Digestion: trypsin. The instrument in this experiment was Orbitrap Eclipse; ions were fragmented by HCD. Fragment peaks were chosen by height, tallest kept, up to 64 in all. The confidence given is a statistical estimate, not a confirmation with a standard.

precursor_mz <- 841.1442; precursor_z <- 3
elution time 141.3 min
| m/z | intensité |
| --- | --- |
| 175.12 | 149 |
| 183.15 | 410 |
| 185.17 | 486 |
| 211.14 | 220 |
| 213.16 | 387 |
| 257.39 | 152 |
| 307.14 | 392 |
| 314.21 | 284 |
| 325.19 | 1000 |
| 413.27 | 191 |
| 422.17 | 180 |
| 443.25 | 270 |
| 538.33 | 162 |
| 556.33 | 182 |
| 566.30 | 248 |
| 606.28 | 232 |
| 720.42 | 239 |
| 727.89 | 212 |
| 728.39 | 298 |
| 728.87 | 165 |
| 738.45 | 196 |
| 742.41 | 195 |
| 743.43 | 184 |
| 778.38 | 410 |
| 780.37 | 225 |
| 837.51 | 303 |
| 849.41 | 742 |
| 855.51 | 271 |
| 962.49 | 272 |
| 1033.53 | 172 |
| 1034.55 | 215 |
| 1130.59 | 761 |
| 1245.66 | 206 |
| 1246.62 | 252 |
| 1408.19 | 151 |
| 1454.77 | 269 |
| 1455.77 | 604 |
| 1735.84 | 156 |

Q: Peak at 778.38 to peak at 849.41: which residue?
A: Gap of 71.03 observed, consistent with residue mass 71.04 for alanine (A).

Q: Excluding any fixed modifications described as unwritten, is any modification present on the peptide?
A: Yes; carbamidomethylation on C23.

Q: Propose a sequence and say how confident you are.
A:
1) LVETLVSLLVPLNPALATAALDC(cam)K (prob. 99%)

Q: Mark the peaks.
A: 325.19 PLN internal, 1130.59 y11+, 849.41 y8+, 185.17 a2+, 778.38 y7+, 183.15 PL-CO internal, 307.14 y2+, 213.16 b2+, 837.51 b8-H2O+, 728.39 y14++ isotope, 314.21 a3+, 962.49 y9+, 855.51 b8+, 443.25 b4+, 1454.77 y14+, 606.28 y5+, 211.14 PL internal, 727.89 y14++, 413.27 LVSL internal, 556.33 b5+, 422.17 y3+, 1033.53 y10+, 538.33 b5-H2O+

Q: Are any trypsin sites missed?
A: None were missed.

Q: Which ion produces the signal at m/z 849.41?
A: m/z 849.41 is y8+: the last 8 residues (ATAALDCK), charge 1+.